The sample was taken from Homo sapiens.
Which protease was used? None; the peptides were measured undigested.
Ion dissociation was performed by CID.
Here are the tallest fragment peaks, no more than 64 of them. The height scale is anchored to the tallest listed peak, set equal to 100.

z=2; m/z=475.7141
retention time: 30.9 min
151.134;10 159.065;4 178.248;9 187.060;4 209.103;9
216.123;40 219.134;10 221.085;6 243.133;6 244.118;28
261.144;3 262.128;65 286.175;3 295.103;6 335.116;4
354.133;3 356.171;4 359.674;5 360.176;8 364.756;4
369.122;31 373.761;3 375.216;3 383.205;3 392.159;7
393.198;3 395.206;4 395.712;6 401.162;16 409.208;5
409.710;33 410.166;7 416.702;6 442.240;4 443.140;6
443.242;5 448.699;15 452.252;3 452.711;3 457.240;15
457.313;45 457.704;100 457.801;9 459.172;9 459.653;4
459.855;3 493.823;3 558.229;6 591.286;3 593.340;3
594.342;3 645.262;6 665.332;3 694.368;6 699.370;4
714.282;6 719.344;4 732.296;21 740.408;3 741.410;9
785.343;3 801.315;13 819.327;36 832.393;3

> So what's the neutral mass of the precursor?
Multiplying (m/z − 1.00728) by 2 gives a neutral mass of 949.414 Da.

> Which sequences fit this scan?
1. AHSFDSSSL (prob. 0.99)

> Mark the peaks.
209.103: b_2+; 219.134: y_2+; 393.198: y_4+; 401.162: b_8-H2O++; 410.166: b_8++; 558.229: b_5+; 645.262: b_6+; 714.282: b_7-H2O+; 732.296: b_7+; 801.315: b_8-H2O+; 819.327: b_8+